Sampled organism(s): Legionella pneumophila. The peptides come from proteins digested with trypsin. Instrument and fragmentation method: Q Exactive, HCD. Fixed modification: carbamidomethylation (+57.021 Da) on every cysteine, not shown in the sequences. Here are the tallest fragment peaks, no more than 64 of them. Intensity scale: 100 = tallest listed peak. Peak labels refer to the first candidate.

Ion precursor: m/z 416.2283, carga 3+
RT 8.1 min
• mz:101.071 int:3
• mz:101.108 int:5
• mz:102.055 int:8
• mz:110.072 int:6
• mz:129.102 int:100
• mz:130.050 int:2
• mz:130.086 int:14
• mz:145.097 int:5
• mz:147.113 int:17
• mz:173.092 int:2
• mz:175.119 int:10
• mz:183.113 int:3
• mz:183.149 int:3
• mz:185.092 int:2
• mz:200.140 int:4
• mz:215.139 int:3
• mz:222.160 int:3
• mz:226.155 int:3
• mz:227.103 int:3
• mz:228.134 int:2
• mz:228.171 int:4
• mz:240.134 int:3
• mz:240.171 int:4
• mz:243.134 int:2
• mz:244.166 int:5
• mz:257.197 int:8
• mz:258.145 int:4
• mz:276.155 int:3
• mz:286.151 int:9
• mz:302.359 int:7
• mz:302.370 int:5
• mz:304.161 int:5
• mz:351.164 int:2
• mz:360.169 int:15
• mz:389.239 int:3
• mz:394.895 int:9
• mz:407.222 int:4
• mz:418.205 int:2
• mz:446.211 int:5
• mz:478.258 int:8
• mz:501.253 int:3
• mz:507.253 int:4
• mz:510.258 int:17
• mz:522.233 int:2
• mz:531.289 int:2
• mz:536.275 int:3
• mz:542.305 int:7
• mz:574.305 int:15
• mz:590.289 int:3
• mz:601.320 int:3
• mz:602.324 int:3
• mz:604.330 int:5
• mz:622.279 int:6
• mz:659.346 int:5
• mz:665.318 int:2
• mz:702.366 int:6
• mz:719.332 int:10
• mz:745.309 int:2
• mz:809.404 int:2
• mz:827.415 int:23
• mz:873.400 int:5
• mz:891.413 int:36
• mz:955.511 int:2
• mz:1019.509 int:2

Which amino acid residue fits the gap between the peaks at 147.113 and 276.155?
Between the peaks lies a gap of 129.042, matching glutamate (E), for which the residue mass is 129.043.

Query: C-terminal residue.
K (lysine).

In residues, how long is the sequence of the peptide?
The peptide has 10 residues.

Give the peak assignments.
129.102 is y1-H2O, 891.413 is y7, 827.415 is y7-CH4SO, 147.113 is y1, 510.258 is y8++, 574.305 is y9++, 130.086 is y1-NH3, 394.895 is prec-CH4SO+++, 478.258 is y8-CH4SO++, 102.055 is Imm-E, 542.305 is y9-CH4SO++, 873.400 is y7-H2O, 446.211 is y7++, 101.108 is Imm-K, 258.145 is y2-H2O, 228.171 is b2, 389.239 is y3, 501.253 is y8-H2O++, 276.155 is y2, 536.275 is y4, 601.320 is y5-CH4SO, 665.318 is y5, 745.309 is int. PEEM(+15.99)LE, 955.511 is y8-CH4SO, 1019.509 is y8

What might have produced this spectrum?
* VKKPEEM(+15.99)LEK [0.99]